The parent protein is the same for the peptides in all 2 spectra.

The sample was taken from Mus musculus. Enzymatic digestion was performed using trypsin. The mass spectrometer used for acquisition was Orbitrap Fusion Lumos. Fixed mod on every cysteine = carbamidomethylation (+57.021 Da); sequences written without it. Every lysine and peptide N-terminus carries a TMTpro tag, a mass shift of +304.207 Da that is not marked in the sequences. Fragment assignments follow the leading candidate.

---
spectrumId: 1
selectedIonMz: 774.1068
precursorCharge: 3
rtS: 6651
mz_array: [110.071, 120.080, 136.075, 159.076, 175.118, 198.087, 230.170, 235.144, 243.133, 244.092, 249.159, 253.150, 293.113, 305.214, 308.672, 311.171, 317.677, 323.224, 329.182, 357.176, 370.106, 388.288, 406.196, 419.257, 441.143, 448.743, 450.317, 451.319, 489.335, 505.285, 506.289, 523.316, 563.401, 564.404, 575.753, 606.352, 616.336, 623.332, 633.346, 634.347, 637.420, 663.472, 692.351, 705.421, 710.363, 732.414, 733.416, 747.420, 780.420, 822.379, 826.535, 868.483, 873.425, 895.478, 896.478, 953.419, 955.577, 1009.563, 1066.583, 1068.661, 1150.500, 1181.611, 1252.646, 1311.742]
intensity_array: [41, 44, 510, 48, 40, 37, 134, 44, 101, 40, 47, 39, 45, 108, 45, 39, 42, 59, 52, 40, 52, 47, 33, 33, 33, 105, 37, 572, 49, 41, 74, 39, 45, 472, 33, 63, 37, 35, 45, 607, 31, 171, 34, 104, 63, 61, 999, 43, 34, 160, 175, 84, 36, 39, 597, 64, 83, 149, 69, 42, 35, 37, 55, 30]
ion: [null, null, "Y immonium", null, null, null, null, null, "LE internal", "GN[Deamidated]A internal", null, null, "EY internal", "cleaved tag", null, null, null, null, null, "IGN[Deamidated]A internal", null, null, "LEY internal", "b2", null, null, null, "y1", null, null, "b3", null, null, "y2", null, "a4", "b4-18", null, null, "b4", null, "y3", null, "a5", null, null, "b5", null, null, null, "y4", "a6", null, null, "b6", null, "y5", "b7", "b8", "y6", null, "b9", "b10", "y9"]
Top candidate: GGSQVYIGN[Deamidated]ALEYVLK - very strong

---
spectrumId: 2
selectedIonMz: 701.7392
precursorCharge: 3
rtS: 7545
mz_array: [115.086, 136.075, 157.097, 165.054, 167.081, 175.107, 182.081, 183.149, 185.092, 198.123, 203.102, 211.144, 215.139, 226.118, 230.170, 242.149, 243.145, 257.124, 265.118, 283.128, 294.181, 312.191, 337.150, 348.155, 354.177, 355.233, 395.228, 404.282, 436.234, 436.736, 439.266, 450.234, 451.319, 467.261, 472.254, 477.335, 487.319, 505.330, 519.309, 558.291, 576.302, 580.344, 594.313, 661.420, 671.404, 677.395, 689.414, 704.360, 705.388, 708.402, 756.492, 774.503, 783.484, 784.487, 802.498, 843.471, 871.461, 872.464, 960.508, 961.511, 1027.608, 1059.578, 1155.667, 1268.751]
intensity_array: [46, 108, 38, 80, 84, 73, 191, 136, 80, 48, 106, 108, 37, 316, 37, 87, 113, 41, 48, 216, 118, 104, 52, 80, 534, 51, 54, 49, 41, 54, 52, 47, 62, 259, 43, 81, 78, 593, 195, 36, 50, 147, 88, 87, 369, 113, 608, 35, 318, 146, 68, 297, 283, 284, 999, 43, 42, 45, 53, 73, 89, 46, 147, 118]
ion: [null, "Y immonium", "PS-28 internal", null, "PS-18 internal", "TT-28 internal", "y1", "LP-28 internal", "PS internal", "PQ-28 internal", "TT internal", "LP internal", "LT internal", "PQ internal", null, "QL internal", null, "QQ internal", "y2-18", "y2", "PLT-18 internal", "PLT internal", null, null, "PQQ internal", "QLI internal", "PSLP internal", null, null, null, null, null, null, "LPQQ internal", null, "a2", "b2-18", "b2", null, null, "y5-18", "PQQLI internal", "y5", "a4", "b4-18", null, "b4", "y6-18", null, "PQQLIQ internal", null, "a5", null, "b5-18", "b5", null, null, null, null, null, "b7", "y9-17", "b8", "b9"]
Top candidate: SLPSLPQQLIQPLTTY - very strong

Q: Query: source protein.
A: Collagen alpha-3(VI) chain (Col6a3, E9PWQ3).